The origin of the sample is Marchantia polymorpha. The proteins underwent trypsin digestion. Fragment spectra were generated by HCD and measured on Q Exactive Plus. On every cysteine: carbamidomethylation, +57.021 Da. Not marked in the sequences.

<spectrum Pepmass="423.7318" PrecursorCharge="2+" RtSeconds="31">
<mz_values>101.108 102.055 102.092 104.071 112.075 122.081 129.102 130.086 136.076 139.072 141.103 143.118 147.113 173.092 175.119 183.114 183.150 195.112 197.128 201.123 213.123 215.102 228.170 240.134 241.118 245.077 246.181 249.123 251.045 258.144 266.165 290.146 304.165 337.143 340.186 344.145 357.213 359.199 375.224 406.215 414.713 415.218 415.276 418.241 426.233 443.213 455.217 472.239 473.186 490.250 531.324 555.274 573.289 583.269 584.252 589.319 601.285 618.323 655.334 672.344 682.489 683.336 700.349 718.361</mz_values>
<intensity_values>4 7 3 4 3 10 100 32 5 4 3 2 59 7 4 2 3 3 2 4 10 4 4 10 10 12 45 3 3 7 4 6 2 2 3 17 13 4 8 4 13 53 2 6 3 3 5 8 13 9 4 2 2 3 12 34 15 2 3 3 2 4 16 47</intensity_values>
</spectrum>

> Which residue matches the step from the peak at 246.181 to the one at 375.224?
Observed difference: 129.043. Matching residue: glutamate (E). Residue mass: 129.043.

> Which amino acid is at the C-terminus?
Lysine (K).

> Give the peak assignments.
147.113,y1
246.181,y2
375.224,y3
490.250,y4
589.319,y5
718.361,y6
258.144,b2
357.213,b3
472.239,b4
601.285,b5
700.349,b6
129.102,y1-H2O
130.086,y1-NH3
228.170,y2-H2O
240.134,b2-H2O
241.118,b2-NH3
340.186,b3-NH3
455.217,b4-NH3
583.269,b5-H2O
584.252,b5-NH3
101.108,a1
573.289,a5
415.218,prec-NH3(2+)
215.102,int. VD
245.077,int. DE
344.145,int. EVD
443.213,int. VDEV
473.186,int. EVDE
102.055,imm(E)

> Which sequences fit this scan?
KEVDEVK
Probability: 99%
Alternative assignments: n/a

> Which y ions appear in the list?
y1, y2, y3, y4, y5 and y6.